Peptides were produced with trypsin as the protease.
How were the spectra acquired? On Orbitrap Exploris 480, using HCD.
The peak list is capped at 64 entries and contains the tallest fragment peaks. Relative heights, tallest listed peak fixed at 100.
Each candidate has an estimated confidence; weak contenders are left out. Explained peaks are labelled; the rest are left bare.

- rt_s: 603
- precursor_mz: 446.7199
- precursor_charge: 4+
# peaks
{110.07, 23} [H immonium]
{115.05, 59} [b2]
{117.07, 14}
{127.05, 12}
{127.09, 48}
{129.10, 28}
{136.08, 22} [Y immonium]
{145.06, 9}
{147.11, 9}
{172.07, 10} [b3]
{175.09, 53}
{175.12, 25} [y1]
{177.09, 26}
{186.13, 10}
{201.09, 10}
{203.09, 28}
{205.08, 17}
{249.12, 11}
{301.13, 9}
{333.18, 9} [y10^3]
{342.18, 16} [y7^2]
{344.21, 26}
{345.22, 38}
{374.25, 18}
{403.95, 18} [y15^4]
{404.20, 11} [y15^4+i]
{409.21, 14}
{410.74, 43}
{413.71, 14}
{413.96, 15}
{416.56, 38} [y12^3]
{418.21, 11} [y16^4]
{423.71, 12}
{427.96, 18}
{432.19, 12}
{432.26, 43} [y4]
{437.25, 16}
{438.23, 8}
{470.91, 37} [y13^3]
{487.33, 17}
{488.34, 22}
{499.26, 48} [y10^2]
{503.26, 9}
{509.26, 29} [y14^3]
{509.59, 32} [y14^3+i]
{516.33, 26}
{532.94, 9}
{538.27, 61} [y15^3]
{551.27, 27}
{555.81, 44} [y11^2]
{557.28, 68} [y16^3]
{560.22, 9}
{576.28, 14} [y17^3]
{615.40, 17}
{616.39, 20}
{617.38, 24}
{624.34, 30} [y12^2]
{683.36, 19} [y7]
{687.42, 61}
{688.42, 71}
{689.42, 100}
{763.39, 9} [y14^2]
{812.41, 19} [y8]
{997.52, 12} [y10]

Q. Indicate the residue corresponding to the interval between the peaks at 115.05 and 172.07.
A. gap=57.02; residue=glycine (G); residue mass=57.02

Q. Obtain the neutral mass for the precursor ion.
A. The expression (m/z − 1.00728) × 4 evaluates to 1782.850 Da.

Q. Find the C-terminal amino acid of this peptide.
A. Arginine (R).

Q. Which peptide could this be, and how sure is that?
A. GGGSDYHLGKEGGHSVAR (confidence 99%)